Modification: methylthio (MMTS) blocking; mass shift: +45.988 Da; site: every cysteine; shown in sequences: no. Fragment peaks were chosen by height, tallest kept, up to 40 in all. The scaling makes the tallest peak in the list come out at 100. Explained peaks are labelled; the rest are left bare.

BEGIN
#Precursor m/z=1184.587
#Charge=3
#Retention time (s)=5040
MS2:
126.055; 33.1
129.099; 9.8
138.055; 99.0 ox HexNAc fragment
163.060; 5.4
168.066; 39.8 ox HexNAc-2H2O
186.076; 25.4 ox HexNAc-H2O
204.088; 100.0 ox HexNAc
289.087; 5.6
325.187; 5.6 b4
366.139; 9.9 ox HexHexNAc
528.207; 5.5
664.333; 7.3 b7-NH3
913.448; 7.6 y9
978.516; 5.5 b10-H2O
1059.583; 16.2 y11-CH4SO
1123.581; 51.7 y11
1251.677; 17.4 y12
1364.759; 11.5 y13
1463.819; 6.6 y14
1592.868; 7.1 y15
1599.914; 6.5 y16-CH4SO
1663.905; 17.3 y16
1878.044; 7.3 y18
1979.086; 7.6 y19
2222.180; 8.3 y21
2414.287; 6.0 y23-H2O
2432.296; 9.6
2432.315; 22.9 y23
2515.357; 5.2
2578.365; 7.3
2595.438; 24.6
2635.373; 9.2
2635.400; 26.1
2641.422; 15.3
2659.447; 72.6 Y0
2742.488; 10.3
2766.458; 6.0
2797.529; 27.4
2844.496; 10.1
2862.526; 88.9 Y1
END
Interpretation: GGLPLN[Glycan:HexNAc2Hex3]ETTIAEVLKPLGYATAM[Oxidation]VGK
Confidence: 90%
Molecular formula: C153H255N31O62S
Matched intensity: 75%
Cleavages seen: 12 of 25
Order not fixed by the main ion series: G1-L3, N6-E7, T9-I10, P16-L17, G18-K26

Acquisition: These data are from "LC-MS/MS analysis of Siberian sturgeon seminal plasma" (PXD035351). Taxonomy: Acipenser baerii. Experimental condition: material: seminal plasma; treatment: LH-RH injection. The enzyme used for digestion was trypsin. Data were collected on Orbitrap Exploris 480.